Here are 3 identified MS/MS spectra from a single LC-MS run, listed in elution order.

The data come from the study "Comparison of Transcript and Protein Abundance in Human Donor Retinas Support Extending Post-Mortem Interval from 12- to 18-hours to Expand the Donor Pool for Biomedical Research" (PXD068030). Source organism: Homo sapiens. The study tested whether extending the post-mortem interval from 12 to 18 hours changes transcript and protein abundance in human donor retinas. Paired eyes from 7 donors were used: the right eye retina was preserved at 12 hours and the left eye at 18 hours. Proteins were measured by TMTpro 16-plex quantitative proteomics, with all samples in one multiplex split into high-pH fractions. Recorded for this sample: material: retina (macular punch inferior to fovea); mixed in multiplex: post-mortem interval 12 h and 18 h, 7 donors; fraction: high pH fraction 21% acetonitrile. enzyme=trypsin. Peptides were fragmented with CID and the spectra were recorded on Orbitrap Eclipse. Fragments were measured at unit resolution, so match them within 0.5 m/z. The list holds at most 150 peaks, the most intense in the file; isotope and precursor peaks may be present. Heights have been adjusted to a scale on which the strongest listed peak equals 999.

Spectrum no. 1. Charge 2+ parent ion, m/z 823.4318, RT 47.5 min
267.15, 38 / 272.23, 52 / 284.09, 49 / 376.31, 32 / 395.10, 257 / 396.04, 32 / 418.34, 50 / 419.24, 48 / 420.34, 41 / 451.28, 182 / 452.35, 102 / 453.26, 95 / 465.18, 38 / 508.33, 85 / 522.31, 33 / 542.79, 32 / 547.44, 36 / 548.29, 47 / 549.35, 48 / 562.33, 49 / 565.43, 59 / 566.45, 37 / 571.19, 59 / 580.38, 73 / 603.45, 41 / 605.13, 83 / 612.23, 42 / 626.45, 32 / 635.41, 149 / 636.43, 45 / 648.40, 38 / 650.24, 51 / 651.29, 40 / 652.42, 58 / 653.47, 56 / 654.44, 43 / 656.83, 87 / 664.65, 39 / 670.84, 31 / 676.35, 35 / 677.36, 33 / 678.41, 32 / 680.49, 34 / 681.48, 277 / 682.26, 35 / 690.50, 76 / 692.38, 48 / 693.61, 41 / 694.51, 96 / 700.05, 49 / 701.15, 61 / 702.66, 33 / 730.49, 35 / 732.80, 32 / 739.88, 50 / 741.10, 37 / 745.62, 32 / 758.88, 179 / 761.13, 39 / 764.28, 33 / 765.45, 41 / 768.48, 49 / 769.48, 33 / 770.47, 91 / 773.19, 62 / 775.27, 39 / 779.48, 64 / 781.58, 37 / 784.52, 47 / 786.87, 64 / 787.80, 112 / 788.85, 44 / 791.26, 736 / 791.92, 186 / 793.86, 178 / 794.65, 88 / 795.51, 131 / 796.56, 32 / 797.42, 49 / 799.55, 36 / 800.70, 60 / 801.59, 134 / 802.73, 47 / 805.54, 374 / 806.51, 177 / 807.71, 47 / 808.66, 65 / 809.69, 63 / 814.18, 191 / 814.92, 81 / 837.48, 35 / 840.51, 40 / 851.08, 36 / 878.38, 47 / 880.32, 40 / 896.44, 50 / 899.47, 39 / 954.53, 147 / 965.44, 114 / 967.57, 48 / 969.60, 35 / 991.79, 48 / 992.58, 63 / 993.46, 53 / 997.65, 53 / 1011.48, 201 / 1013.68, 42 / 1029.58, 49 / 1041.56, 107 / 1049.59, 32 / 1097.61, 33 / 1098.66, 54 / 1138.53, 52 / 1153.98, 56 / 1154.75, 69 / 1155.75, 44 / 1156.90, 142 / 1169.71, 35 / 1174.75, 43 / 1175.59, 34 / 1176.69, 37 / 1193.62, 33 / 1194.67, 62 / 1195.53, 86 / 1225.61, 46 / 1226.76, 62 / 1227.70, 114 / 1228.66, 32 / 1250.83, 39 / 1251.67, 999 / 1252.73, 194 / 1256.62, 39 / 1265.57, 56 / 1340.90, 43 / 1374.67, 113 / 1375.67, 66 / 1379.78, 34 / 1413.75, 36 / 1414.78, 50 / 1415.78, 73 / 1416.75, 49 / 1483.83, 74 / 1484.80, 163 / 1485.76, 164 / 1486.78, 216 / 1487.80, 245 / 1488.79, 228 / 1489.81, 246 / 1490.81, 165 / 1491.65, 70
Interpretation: [Acetyl]-SHQPLSC[Carbamidomethyl]LTEK[TMTpro]
Confidence in the match: 99%
Not ruled out: none
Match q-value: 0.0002
Taxon: Homo sapiens
Explained peaks:
ion	m/z
y8	1251.67
y3	681.48
b3	395.10
y8 M+1	1252.73
y1	451.28
y10^2	758.88
y5	954.53
b8	965.44
y6	1041.56
b10	1195.53
y2	580.38
y2-H2O	562.33
b6	692.38
b2	267.15
y9	1379.78
b3 M+1	396.04

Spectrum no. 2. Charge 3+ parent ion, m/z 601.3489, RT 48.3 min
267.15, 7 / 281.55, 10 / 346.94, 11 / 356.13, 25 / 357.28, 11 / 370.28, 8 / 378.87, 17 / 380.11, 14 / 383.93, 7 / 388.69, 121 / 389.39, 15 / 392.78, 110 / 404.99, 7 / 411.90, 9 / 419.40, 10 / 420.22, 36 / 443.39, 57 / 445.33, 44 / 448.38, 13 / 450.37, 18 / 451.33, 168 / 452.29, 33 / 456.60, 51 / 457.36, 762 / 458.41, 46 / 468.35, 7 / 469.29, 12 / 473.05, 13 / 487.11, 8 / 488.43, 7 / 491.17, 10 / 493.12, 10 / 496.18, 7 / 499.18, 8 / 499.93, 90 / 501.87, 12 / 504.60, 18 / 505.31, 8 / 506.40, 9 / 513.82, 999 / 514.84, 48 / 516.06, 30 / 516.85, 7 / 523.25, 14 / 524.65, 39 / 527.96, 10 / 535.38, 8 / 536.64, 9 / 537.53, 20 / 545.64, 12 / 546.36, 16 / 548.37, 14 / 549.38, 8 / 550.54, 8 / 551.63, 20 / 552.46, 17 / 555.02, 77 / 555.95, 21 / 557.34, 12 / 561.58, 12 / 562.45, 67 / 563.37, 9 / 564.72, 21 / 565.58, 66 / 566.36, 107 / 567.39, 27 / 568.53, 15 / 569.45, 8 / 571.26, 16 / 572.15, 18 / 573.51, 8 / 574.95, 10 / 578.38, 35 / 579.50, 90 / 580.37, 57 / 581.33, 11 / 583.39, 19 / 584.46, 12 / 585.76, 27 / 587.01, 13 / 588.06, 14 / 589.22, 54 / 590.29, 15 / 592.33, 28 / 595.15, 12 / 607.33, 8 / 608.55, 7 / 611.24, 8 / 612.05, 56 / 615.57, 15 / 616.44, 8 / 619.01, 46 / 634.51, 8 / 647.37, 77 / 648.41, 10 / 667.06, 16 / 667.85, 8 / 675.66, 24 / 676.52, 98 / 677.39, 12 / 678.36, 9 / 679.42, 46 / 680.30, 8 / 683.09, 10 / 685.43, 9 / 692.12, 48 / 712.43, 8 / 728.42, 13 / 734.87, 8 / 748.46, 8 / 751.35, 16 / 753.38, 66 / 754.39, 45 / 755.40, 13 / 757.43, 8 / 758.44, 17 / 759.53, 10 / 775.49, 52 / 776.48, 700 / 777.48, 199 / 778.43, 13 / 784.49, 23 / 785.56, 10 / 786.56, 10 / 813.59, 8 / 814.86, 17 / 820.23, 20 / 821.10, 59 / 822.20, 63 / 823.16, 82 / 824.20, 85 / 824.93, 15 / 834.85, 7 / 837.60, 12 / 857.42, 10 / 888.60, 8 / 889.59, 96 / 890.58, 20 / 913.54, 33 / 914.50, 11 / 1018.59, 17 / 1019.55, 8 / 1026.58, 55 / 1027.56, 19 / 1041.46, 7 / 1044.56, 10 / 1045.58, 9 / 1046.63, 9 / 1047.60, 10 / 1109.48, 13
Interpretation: [TMTpro]-DVQHELPLDK[TMTpro]
Confidence in the match: 99%
Not ruled out: none
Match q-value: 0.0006
Taxon: Homo sapiens
Explained peaks:
ion	m/z
b6^2	513.82
b5^2	457.36
y4	776.48
y4 M+1	777.48
y1	451.33
y4^2	388.69
b4^2	392.78
y2	566.36
b9^2	676.52
y5	889.59
b3	647.37
b7^2	562.45
b6	1026.58
y9^2	692.12
b8^2	619.01
y3	679.42
y5^2	445.33
b1	420.22
y7^2	578.38
b5	913.54
y1 M+1	452.29
y2 M+1	567.39
b4	784.49
y5 M+1	890.58
b6 M+1	1027.56
b5 M+1	914.50
b4 M+1	785.56
b3 M+1	648.41
y3 M+1	680.30

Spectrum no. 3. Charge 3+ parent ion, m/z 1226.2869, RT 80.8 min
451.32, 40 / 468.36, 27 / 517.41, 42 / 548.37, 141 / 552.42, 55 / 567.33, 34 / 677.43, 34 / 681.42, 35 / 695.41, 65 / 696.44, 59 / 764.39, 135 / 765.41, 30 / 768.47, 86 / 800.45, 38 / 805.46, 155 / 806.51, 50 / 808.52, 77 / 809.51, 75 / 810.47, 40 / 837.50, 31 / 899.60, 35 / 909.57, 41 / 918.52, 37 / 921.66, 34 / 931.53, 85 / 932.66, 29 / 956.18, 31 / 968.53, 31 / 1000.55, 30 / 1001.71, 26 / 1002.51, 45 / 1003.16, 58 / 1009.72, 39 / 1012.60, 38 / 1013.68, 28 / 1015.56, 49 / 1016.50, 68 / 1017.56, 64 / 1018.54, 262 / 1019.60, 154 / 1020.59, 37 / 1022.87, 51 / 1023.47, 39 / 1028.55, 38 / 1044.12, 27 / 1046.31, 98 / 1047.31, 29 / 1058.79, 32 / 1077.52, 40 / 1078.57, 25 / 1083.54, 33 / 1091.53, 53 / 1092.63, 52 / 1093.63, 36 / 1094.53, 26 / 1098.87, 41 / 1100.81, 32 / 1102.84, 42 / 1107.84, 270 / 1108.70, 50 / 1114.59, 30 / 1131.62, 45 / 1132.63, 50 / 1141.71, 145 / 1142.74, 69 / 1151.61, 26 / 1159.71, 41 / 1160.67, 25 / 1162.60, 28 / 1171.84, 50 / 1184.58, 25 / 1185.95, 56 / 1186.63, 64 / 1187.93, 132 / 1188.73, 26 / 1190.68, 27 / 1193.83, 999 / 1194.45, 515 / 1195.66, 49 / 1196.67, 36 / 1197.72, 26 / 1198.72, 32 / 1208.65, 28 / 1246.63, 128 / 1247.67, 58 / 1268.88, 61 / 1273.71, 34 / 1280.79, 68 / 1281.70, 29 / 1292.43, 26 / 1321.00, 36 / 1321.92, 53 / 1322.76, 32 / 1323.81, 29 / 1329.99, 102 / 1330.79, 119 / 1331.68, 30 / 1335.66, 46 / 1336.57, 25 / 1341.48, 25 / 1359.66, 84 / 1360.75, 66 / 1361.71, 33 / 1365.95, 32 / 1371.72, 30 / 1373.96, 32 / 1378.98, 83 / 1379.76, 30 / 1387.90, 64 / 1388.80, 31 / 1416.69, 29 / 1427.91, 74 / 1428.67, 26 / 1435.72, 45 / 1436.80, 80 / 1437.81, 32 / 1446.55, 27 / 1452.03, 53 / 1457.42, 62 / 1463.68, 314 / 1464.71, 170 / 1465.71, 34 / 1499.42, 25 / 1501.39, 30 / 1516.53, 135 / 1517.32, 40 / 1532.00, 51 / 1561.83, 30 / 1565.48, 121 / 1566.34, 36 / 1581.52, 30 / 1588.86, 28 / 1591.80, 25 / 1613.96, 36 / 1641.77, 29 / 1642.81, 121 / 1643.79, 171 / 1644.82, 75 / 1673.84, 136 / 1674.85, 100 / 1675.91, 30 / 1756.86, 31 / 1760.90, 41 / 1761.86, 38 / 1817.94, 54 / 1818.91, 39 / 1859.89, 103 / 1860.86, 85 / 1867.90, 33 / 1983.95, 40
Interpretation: [TMTpro]-EQTTPSEEEQPISVNAC[Carbamidomethyl]LIDISYSETK[TMTpro]
Confidence in the match: 99%
Not ruled out: none
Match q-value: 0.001
Taxon: Homo sapiens
Explained peaks:
ion	m/z
b10	1463.68
y17^2	1107.84
y6	1018.54
b10 M+1	1464.71
y6 M+1	1019.60
b12	1673.84
b4	764.39
y8	1246.63
b14	1859.89
b21^2	1329.99
b12 M+1	1674.85
y4	768.47
b14 M+1	1860.86
y5	931.53
y9	1359.66
y9 M+1	1360.75
y8 M+1	1247.67
y2	552.42
y13	1817.94
b9	1335.66
y7	1131.62
y15^2	1002.51
b13	1760.90
y1	451.32
b7	1077.52
y13 M+1	1818.91
b13 M+1	1761.86
y3	681.42
y6-H2O	1000.55
b4 M+1	765.41
y7-NH3	1114.59
y5 M+1	932.66
b7 M+1	1078.57
b9 M+1	1336.57